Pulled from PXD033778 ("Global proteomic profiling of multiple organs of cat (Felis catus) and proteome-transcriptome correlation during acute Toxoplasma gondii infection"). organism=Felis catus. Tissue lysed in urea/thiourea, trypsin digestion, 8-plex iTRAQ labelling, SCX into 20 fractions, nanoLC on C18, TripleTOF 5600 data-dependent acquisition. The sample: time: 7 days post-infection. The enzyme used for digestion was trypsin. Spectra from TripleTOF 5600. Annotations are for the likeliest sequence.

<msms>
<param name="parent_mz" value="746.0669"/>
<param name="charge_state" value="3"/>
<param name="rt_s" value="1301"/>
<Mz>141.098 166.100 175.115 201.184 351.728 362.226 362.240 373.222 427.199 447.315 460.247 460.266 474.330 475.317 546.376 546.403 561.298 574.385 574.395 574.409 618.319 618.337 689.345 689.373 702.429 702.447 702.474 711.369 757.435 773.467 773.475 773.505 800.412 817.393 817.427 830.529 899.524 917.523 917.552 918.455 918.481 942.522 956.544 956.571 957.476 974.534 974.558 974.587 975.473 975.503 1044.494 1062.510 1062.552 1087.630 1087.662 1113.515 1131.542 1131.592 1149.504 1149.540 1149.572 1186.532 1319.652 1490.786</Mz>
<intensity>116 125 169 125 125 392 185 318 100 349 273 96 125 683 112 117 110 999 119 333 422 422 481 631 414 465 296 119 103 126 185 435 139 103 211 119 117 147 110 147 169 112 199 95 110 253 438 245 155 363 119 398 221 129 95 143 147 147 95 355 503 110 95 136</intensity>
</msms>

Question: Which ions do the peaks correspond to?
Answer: [(373.222, "y3 +PTR"), (460.247, "y4 +S"), (561.298, "y5 +T"), (618.319, "y6 +G"), (689.345, "y7 +A"), (817.427, "y8 +Q"), (918.455, "y9 +T"), (975.473, "y10 +G"), (1062.510, "y11 +S"), (1149.540, "y12 +S"), (1319.652, "y14 +GL"), (362.240, "b1 +[iTRAQ8plex]-G"), (475.317, "b2 +L"), (574.385, "b3 +V"), (702.447, "b4 +Q"), (773.475, "b5 +A"), (917.523, "b7 +GS"), (974.558, "b8 +G"), (1087.630, "b9 +L"), (957.476, "y10-18"), (1044.494, "y11-18"), (1131.542, "y12-18"), (899.524, "b7-18"), (956.544, "b8-18"), (447.315, "a2")]

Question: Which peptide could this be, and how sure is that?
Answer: [iTRAQ8plex]-GLVQAGSGLSSGTQAGTSPTR, 99%

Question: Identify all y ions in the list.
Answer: y3, y4, y5, y6, y7, y8, y9, y10, y11, y12 and y14.

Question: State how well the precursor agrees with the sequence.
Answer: The error is +1.2 ppm relative to the theoretical m/z of 746.0660.

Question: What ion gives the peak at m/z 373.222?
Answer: That's y3 at m/z 373.222, in other words the last 3 residues (PTR), charge 1+.

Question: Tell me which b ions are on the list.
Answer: b1, b2, b3, b4, b5, b7, b8 and b9.